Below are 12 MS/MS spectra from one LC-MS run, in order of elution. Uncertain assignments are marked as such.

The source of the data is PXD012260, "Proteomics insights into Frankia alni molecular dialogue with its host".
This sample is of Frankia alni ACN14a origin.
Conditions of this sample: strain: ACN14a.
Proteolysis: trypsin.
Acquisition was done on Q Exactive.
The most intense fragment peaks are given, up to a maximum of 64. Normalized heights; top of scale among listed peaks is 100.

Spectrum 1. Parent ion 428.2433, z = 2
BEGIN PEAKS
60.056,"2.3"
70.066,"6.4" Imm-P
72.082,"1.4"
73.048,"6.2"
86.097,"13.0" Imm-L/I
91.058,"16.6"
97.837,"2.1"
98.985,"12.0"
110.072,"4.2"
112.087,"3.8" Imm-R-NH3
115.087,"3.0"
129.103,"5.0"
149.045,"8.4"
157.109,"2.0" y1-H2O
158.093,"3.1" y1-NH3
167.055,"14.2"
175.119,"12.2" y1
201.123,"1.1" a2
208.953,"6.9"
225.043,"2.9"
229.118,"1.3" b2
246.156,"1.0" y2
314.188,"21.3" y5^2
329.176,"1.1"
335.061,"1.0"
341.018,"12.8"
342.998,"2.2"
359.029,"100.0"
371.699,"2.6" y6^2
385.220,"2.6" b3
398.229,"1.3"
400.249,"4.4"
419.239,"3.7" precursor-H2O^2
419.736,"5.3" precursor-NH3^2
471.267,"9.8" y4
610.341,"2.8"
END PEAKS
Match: LDRPQAR, 85%
Mods: none
Monoisotopic mass: 854.4722 Da
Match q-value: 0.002

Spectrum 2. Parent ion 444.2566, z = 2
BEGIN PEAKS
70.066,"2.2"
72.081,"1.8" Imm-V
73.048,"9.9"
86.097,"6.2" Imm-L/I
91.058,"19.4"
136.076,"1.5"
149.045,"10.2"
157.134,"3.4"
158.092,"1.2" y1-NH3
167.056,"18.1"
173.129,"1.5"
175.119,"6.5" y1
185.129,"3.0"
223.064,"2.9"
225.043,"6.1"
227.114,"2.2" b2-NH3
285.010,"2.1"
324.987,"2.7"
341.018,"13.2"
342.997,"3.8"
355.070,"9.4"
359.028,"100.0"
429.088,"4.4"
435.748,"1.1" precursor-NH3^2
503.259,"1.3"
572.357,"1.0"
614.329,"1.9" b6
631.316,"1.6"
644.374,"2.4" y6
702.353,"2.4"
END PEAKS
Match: SRAEGLVR, 70%

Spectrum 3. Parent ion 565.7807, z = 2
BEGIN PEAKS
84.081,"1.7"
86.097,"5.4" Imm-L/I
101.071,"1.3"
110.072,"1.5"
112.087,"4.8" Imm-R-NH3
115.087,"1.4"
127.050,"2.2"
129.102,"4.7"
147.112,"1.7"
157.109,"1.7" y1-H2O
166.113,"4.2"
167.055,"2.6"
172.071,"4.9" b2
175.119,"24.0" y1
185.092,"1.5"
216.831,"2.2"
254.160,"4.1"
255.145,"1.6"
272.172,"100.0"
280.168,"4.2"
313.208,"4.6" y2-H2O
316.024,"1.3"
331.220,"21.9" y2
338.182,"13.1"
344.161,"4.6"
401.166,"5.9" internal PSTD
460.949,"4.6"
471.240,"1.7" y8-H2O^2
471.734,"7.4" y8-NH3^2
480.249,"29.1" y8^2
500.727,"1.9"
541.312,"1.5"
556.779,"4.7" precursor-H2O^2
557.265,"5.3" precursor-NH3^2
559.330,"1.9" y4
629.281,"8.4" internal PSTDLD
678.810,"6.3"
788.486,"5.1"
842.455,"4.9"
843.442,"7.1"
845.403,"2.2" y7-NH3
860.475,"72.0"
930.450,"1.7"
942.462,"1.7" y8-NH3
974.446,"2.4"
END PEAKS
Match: GNPSTDLDRR, 80%

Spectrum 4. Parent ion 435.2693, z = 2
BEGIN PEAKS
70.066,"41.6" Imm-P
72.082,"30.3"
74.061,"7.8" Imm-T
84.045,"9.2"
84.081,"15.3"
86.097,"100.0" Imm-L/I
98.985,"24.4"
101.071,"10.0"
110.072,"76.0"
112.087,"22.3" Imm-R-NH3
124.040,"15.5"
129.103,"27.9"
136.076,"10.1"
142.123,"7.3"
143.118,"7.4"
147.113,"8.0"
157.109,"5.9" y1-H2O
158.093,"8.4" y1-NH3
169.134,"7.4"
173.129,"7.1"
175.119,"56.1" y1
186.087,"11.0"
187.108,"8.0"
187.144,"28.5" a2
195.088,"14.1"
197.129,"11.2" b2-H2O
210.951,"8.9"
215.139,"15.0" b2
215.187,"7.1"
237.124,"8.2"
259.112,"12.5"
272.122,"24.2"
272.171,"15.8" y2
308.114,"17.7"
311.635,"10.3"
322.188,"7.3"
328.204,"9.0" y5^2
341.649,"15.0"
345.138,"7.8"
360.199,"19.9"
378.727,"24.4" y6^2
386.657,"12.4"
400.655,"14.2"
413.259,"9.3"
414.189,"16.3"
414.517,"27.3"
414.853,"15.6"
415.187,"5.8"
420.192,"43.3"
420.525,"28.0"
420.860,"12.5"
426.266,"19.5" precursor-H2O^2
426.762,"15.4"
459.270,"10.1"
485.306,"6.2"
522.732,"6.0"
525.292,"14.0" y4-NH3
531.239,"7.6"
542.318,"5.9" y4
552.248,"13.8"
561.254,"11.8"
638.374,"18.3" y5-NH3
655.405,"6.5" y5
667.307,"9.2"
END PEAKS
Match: LTLNRPR, 75%

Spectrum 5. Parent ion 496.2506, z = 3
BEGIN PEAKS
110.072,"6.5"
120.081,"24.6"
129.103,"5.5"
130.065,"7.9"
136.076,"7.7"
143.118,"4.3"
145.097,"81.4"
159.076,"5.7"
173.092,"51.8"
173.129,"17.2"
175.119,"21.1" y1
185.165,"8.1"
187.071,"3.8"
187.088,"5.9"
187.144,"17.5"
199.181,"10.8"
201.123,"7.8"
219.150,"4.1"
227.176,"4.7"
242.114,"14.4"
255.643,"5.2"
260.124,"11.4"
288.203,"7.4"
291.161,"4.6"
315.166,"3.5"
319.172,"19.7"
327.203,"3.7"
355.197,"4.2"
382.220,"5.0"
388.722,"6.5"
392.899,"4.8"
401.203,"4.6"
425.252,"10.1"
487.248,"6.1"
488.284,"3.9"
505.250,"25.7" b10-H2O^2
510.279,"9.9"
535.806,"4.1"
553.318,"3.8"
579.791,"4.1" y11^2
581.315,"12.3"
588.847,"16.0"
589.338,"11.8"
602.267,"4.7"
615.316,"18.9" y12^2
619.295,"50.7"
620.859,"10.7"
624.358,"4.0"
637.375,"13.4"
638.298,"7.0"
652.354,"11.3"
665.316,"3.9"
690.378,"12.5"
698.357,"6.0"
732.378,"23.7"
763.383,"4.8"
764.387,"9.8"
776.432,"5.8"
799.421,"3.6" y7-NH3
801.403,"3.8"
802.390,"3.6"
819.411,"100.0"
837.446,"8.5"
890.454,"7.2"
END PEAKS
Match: AWAGGLDRAEAVDR, 40%
Likely interfering peptide: RGPAQAAFTTAELR, charge 3, m/z 496.93; its peaks: y2 288.203, b4 382.220, y4 488.284, b5 510.279, b6 581.315, b7 652.354, y6 690.378, y7 837.446

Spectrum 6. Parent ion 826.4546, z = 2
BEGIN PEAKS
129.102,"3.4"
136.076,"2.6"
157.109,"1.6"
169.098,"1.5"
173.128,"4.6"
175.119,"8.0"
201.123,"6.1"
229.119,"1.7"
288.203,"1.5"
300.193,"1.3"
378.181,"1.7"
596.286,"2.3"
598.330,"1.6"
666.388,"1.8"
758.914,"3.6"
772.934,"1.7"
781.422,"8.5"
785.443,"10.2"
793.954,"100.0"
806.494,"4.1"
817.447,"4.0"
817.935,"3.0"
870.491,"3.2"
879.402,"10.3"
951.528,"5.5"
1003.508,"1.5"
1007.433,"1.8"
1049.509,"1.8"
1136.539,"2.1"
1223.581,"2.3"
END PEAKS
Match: unidentified

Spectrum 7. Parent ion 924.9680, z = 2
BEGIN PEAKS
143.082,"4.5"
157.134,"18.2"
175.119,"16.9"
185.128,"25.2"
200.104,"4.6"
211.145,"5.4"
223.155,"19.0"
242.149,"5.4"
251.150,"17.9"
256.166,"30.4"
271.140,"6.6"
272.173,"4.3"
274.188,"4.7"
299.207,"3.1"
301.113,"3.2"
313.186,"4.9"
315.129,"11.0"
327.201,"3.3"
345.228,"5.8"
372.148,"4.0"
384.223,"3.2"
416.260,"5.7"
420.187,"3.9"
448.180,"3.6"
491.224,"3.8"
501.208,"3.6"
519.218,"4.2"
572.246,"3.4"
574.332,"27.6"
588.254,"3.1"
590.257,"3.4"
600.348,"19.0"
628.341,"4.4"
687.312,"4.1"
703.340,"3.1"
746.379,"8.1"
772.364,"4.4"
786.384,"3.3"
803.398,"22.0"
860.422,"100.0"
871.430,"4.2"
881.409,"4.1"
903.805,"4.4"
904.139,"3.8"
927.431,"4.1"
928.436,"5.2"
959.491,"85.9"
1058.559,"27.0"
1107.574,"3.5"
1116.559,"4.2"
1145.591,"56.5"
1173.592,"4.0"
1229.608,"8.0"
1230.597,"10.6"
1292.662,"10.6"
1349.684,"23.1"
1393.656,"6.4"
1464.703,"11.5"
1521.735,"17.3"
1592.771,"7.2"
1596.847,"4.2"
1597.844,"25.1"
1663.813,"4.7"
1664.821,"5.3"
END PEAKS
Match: unknown
A peptide near this m/z would explain some peaks: AIAAGDGFSVVGGGDSAAAVR, charge 2, m/z 924.47; its peaks: y1 175.119, b2 185.128, b3 256.166, y2 274.188, b4 327.201, b5 384.223, y4 416.260, y6 574.332, b8 703.340, y8 746.379, y9 803.398, y10 860.422, y11 959.491, y12 1058.559, y13 1145.591, y14 1292.662, y15 1349.684, y16 1464.703, y17 1521.735, y18 1592.771, y19 1663.813

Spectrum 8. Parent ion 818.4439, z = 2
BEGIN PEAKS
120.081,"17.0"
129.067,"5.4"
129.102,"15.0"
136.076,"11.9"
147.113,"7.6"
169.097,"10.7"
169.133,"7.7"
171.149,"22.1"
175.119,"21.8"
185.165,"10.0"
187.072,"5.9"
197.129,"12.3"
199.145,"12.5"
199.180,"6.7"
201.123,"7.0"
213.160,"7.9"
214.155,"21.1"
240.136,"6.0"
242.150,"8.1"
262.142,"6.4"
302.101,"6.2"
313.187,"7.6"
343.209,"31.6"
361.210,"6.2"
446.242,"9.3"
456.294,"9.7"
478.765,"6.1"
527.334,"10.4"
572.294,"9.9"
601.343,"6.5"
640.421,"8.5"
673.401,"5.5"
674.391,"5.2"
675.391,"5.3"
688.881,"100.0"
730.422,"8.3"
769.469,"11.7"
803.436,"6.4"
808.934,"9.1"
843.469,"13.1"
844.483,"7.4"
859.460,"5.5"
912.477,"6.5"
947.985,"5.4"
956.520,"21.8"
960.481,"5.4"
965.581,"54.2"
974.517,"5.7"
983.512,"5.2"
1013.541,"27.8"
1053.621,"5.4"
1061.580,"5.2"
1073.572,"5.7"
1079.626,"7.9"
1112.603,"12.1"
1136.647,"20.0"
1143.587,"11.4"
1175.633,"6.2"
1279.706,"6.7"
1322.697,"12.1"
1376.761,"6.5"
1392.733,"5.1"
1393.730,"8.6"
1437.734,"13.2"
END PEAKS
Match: unknown

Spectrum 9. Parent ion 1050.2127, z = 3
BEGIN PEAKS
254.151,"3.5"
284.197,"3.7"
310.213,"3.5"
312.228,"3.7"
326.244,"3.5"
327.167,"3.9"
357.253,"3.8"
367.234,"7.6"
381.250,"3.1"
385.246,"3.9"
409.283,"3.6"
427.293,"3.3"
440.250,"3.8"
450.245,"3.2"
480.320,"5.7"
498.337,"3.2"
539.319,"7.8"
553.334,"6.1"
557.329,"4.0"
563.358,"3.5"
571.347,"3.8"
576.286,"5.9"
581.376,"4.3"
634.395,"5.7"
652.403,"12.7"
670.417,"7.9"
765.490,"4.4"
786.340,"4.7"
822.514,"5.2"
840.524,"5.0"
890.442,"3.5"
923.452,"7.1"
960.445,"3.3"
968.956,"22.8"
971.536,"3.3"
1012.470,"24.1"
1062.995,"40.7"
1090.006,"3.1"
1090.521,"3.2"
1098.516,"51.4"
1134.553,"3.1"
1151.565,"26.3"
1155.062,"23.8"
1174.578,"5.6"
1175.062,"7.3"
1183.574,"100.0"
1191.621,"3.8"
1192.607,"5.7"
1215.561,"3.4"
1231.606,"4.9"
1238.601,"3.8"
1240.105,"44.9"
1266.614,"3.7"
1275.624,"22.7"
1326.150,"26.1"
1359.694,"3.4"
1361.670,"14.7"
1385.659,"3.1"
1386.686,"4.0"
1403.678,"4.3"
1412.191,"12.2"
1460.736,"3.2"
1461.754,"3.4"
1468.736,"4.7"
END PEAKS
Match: unassigned

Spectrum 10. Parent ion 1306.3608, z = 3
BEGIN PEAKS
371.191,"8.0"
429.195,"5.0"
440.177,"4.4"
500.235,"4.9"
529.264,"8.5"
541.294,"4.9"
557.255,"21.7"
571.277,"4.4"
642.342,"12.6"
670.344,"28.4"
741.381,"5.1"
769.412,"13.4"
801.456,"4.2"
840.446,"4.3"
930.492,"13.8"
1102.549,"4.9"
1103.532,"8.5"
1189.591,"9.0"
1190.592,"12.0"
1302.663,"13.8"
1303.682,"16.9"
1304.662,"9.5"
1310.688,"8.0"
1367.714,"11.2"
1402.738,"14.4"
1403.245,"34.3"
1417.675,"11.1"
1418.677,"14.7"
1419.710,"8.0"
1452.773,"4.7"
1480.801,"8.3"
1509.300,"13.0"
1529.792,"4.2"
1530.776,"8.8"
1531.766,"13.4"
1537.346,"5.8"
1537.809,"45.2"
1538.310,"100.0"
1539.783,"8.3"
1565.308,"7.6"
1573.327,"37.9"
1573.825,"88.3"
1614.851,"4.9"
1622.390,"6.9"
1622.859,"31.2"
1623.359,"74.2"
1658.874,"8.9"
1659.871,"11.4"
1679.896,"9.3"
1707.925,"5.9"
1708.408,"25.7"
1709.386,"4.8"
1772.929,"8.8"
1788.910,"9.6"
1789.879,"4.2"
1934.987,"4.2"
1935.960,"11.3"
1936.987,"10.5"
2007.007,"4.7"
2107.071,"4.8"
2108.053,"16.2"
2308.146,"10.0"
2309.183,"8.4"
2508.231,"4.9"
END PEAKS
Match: no reliable match

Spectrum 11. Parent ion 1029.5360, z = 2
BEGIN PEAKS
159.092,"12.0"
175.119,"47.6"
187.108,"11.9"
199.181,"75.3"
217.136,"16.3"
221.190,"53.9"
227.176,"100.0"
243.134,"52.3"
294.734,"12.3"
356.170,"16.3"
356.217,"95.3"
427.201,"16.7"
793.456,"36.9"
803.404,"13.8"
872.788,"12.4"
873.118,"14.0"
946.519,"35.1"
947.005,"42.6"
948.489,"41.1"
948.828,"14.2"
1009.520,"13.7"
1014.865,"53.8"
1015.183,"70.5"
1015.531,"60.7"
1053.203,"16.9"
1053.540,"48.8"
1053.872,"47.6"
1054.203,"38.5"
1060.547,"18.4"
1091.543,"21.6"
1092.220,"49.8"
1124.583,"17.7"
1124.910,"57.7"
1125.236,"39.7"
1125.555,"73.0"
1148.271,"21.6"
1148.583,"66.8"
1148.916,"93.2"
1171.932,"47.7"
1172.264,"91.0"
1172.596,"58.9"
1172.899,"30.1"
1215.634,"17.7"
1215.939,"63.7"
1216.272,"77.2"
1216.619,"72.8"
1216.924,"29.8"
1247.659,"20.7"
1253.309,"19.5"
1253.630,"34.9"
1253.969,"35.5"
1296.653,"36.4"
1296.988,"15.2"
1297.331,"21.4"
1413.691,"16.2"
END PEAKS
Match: no reliable match

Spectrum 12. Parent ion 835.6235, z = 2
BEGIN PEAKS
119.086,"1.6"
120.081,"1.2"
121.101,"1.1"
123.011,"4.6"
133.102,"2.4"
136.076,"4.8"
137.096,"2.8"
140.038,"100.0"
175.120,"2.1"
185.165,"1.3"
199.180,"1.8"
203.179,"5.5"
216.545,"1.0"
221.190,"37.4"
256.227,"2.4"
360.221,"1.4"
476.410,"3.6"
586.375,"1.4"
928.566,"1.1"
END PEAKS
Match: not identified